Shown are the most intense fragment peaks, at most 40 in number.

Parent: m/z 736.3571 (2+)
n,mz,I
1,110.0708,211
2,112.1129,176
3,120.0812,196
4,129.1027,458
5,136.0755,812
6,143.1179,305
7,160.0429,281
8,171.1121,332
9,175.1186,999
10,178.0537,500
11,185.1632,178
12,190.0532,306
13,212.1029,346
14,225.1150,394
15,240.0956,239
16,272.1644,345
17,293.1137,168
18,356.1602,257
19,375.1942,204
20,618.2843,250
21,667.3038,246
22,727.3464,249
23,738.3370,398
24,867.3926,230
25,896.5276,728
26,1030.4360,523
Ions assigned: 175.1186 y1 | 375.1942 y3 | 667.3038 y5 | 738.3370 y6 | 867.3926 y7 | 1030.4360 y8 | 171.1121 b2 | 272.1644 b3 | 143.1179 a2 | 727.3464 p-H2O(2+) | 293.1137 YE internal | 136.0755 imm. Y
Rank 1: VATGLYEAYEAER (0.99)
PTMs: none
Calculated monoisotopic mass: 1470.6991 Da
Cleavages seen: 8 of 12
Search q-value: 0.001
Organism: Mus musculus
Precursor neutral mass: 1470.700 Da

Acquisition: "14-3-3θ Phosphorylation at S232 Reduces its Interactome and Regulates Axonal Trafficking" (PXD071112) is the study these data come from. The sample originates from Mus musculus. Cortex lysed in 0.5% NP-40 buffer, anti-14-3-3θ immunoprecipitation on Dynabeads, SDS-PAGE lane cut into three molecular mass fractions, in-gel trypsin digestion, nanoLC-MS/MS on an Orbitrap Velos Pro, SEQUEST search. Sample details: material: cerebral cortex; genotype: 14-3-3θ S232A knock-in; sex: male; time: 3 months of age; extract: anti-14-3-3θ immunoprecipitation. Enzyme: trypsin. MS2 spectra: HCD, acquired on LTQ Orbitrap Velos.